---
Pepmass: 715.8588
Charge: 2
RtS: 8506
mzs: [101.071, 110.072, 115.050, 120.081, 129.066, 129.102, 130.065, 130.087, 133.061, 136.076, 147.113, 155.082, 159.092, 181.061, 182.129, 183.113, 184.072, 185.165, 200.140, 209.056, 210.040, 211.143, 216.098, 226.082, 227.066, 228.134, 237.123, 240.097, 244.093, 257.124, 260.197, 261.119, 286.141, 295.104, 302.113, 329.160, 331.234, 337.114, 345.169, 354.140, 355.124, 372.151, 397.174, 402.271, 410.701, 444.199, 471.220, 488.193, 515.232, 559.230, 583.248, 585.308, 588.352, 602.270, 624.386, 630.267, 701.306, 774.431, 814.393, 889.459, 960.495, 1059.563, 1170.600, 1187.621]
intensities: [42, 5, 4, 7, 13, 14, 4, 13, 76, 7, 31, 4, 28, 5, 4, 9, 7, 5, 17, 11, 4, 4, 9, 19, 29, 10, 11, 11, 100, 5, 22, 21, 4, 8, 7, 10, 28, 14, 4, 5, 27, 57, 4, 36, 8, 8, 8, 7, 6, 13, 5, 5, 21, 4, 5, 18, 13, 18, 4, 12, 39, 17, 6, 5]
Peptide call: DQQVADWWAALK
Match probability: 99%
Modified residues: none
Mass error: +2.8 ppm
Intensity explained: 68%
Bonds covered: 10 of 11
Protein: TspO/MBR family protein (tspo-1, C7FZU5)
Location: 74-85
Matched peaks:
mz,ion
101.07,immonium Q
129.10,y1-H2O
130.09,y1-NH3
147.11,y1
159.09,immonium W
200.14,int. QV-CO
216.10,a2
226.08,b2-H2O
227.07,b2-NH3
228.13,int. QV
244.09,b2
257.12,int. QQ
260.20,y2
286.14,int. VAD
302.11,int. DW
329.16,int. WAA
331.23,y3
354.14,b3-H2O
355.12,b3-NH3
372.15,b3
402.27,y4
471.22,b4
488.19,int. DWW
559.23,int. ADWW
585.31,y10-H2O++
588.35,y5
774.43,y6
889.46,y7
960.50,y8
1059.56,y9
1170.60,y10-NH3
1187.62,y10

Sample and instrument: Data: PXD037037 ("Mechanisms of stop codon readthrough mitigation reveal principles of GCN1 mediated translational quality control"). Species in the dataset: Caenorhabditis elegans and Homo sapiens. The peptides come from proteins digested with trypsin. Data were collected with HCD fragmentation on Q Exactive HF.